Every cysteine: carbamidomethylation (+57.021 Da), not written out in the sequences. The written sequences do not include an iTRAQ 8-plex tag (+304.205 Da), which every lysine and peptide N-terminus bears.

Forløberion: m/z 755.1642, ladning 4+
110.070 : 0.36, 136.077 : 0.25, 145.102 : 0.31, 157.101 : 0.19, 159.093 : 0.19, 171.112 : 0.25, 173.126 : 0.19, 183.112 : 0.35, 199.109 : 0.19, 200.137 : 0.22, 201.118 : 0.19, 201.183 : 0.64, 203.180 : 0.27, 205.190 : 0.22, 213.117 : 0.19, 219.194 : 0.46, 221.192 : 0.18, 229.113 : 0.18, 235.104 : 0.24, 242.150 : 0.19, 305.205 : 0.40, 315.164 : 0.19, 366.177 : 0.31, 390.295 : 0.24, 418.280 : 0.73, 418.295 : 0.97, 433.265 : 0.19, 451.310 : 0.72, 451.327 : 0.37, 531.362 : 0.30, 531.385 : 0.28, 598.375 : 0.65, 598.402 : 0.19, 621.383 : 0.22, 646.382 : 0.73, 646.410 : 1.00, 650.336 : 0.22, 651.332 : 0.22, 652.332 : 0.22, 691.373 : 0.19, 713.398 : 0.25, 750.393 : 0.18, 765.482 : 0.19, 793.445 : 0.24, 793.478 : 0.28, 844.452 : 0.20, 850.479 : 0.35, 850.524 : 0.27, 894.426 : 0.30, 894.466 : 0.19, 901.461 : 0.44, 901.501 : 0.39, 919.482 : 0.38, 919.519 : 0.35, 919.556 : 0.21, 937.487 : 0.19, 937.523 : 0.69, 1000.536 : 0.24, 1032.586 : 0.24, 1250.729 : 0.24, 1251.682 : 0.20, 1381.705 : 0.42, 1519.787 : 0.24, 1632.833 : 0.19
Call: LLDFGSLSNLQVTQPTVGMNFK
Probability correct: 0.90
Chemical formula: C122[13C]14H221N33[15N]2O39S
Precursor error: -7.9 ppm
Backbone bonds with an ion: 7 of 21
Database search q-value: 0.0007
Protein: Small ribosomal subunit protein eS17 (RPS17, P63275)
Position in protein: 108-129
Taxon: Felis catus
Measured neutral mass: 3016.628 Da
Order taken from the database: G5-S6, L7-N9, L10-F21
Fragment ions:
- 315.164: internal LSN
- 390.295: a1
- 418.295: b1
- 451.310: y1
- 531.385: b2
- 646.410: b3
- 765.482: a4
- 793.478: b4
- 919.519: b6-18
- 937.523: b6
- 1032.586: b7-18
- 1251.682: b9

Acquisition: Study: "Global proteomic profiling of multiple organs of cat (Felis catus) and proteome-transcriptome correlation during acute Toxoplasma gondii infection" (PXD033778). The biological source of the sample is Felis catus. Sample conditions: time: 7 days post-infection. Enzymatic digestion was performed using trypsin. The instrument was TripleTOF 5600.